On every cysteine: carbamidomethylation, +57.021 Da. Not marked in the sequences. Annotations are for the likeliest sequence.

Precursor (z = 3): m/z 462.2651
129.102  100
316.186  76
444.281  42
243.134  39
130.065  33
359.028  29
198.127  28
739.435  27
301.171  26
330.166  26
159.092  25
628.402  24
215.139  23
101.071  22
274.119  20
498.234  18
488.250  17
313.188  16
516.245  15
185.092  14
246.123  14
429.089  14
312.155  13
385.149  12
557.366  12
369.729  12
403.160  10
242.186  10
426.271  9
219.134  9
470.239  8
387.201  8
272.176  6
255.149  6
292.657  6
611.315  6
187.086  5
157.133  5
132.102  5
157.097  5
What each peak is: 132.102: y1, 219.134: y2, 316.186: y3, 444.281: y4, 557.366: y5, 628.402: y6, 243.134: b2, 330.166: b3, 516.245: b4, 426.271: y4-18, 739.435: y7-17, 369.729: y7-18^2+, 312.155: b3-18, 498.234: b4-18, 611.315: b5-18, 215.139: a2, 488.250: a4, 157.097: internal-PS-28, 185.092: internal-PS, 242.186: internal-IK, 246.123: internal-SW-28, 274.119: internal-SW, 313.188: internal-LQA, 385.149: internal-ESW-18, 387.201: internal-SWL, 403.160: internal-ESW, 101.071: Imm-Q, 159.092: Imm-W
Sequence: IESWLQAIKPSL (99%)
Mods: none
Calculated monoisotopic mass: 1383.7762 Da
Precursor error: -2.0 ppm
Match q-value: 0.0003
Observed mass: 1383.773 Da

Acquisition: The sample material stems from Segatella baroniae B14. Experimental condition: strain: B14; material: cells; medium: M2-B. Peptides were produced with trypsin as the protease. Which instrument and fragmentation? Q Exactive HF and HCD.